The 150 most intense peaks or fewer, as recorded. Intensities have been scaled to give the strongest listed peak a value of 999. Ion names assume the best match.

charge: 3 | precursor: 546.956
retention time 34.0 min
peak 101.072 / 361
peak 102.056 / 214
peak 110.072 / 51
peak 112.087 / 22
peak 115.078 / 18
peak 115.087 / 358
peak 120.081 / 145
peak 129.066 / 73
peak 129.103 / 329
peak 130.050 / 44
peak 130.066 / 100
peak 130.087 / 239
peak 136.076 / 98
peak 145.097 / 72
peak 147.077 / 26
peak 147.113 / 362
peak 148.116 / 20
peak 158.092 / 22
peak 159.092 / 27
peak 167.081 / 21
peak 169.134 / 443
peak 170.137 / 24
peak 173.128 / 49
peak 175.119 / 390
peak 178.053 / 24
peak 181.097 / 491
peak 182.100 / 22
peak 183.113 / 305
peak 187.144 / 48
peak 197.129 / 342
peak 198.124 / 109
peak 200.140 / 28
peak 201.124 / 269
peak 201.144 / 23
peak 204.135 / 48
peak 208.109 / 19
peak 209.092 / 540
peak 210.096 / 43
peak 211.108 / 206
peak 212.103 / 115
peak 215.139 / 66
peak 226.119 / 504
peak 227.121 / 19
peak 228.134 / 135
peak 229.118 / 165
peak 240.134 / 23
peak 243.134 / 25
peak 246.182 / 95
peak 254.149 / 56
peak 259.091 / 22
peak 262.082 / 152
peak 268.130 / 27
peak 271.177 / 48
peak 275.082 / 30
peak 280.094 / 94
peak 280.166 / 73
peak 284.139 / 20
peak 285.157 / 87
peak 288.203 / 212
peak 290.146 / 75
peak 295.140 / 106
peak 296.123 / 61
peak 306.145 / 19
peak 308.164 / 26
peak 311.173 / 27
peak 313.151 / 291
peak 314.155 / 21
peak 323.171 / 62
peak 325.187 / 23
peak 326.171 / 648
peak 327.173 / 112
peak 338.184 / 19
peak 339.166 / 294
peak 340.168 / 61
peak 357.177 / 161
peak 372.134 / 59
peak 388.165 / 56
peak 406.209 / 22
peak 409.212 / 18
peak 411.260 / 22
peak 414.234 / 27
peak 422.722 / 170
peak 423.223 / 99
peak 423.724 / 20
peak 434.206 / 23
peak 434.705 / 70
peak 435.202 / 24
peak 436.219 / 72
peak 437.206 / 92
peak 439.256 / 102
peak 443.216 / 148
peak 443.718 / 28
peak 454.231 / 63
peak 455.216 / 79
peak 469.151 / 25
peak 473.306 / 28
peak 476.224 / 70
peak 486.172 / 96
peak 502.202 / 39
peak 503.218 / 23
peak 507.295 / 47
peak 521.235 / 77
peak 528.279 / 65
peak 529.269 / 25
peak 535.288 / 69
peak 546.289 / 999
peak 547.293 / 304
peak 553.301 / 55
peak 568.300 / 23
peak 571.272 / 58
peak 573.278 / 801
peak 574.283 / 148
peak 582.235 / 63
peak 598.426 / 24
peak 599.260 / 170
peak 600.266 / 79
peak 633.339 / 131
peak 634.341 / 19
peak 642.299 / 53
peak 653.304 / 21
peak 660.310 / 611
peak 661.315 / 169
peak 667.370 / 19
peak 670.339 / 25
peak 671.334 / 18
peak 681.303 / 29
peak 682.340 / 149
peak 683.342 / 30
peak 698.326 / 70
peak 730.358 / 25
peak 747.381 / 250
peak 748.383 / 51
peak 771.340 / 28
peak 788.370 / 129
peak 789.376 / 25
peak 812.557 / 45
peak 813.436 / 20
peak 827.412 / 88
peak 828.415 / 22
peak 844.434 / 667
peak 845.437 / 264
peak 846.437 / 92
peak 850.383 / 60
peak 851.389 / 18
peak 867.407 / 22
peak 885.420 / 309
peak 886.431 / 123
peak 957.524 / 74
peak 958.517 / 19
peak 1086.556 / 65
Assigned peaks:
844.434 y_7
326.171 internal-PVE
147.113 y_1
101.072 Imm-Q
129.103 y_1-H2O
339.166 b_3-H2O
201.124 a_2
845.437 y_7 iso1
747.381 y_6
130.087 y_1-NH3
102.056 a_1
211.108 b_2-H2O
422.722 y_7++
599.260 internal-PNC[Carbamidomethyl]NL
229.118 b_2
357.177 b_3
682.340 b_6
633.339 y_5
327.173 internal-PVE iso1
439.256 internal-PVEL
423.223 y_7++ iso1
246.182 y_2
437.206 b_4-NH3
846.437 y_7 iso2
827.412 y_7-NH3
600.266 internal-PNC[Carbamidomethyl]NL iso1
957.524 y_8
436.219 b_4-H2O
698.326 internal-PNC[Carbamidomethyl]NLV
535.288 b_5-H2O
1086.556 y_9
454.231 b_4
340.168 b_3-H2O iso1
372.134 internal-PNC[Carbamidomethyl]
388.165 internal-C[Carbamidomethyl]NL
553.301 b_5
748.383 y_6 iso1
683.342 b_6 iso1
473.306 y_4
730.358 y_6-NH3
325.187 internal-VQP
828.415 y_7-NH3 iso1
423.724 y_7++ iso2
148.116 y_1 iso1
634.341 y_5 iso1
Top hit: EVQPVELPNC[Carbamidomethyl]NLVK
Assignment confidence: confident, 99%
Modifications: carbamidomethylation on C10; Explained intensity: 37%; Cleavages seen: 11 of 13; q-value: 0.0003; Protein: Serum paraoxonase/arylesterase 1 (PON1, P27169); Organism: Homo sapiens; Order not shown by the fragments: E1-V2, N11-L12

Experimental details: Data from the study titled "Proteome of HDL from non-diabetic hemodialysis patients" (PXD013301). Taxonomy: Homo sapiens. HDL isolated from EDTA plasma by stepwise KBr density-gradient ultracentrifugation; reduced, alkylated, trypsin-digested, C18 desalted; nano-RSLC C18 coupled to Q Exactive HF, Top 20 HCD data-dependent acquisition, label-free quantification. Conditions of this sample: material: HDL from plasma; clinical group: hemodialysis, non-diabetic. Proteolysis was carried out with trypsin.